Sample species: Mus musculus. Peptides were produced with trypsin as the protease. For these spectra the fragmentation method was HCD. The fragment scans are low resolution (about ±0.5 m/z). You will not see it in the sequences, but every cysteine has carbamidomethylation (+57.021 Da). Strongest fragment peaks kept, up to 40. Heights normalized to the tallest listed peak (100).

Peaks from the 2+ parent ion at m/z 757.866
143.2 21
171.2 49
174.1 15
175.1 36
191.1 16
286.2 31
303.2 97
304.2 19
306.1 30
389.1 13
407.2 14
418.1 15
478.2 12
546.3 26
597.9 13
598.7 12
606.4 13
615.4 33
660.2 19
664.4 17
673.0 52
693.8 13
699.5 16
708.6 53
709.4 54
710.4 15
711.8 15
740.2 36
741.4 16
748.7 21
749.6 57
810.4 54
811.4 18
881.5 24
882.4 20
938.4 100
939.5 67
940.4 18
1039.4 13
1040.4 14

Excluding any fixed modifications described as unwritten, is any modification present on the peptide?
Yes. On the peptide: oxidation to kynurenine on W4.

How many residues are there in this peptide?
13 residues.

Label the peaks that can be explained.
ion	m/z
y1+ +R	175.1
y2+ +K	303.2
y3+ +D	418.1
y4+ +Q	546.3
y5+ +Y	709.4
y6+ +T	810.4
y7+ +A	881.5
y8+ +G	938.4
y9+ +T	1039.4
y10++ +W[+3.9949]	615.4
y11++ +D	673.0
y12++ +A	708.6
b2+ +VA	171.2
b3+ +D	286.2
y12-H2O++	699.5
a2+	143.2
precursor-H2O++	748.7
y5+ M+1	710.4
y6+ M+1	811.4
y8+ M+1	939.5

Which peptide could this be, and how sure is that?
{"VADW[+3.9949]TGATYQDKR": "highly likely"}

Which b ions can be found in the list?
b2 and b3.